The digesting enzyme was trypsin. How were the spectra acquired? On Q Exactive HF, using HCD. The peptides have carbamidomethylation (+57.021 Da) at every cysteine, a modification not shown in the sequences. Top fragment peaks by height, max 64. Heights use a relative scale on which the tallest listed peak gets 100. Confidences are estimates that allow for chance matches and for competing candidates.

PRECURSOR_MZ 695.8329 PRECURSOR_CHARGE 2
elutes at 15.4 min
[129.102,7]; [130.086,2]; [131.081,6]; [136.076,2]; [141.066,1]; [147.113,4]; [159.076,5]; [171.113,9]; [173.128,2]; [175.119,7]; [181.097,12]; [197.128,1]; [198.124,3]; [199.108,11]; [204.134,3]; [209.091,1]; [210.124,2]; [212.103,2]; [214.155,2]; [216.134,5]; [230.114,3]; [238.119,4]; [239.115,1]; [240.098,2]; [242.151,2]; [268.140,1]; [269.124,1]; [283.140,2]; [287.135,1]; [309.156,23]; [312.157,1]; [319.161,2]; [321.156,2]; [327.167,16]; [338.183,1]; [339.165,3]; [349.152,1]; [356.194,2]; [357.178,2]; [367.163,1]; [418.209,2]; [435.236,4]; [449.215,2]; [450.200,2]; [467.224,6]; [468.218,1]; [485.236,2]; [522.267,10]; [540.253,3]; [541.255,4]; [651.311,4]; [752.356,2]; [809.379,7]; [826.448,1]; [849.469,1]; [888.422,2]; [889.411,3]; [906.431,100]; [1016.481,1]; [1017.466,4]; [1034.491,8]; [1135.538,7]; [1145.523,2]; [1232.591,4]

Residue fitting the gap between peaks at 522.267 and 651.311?
A residue mass of 129.043, that of glutamate (E), matches the observed gap of 129.044.

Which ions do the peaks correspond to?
{"a2": 131.081, "imm. Y": 136.076, "b2-H2O": 141.066, "b2": 159.076, "int(TP-CO)": 171.113, "y1": 175.119, "int(TP-H2O)": 181.097, "int(TP)": 199.108, "int(TQ-H2O)": 212.103, "int(TQ)": 230.114, "b3-H2O": 238.119, "int(QPG)": 283.140, "int(PTQ-H2O)": 309.156, "y2-NH3": 321.156, "int(PTQ)": 327.167, "y2": 338.183, "b4-H2O": 339.165, "b4": 357.178, "y3-NH3": 418.209, "y3": 435.236, "b5-H2O": 467.224, "b5": 485.236, "y4": 522.267, "y5": 651.311, "y6": 752.356, "y7": 809.379, "y8-H2O": 888.422, "y8-NH3": 889.411, "y8": 906.431, "y9-H2O": 1016.481, "y9-NH3": 1017.466, "y9": 1034.491, "y10": 1135.538, "y11": 1232.591}

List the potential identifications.
GTPTQPGTESPYR
Match confidence: secure, 99%
Other possibilities: -

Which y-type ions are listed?
y1, y2, y3, y4, y5, y6, y7, y8, y9, y10 and y11.

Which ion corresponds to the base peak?
At m/z 906.431: y8, corresponding to the last 8 residues (PGTESPYR), charge 1+.

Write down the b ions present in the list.
b2, b4 and b5.

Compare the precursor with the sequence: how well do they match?
Compared with the calculated m/z (695.8335), the error amounts to -0.9 ppm.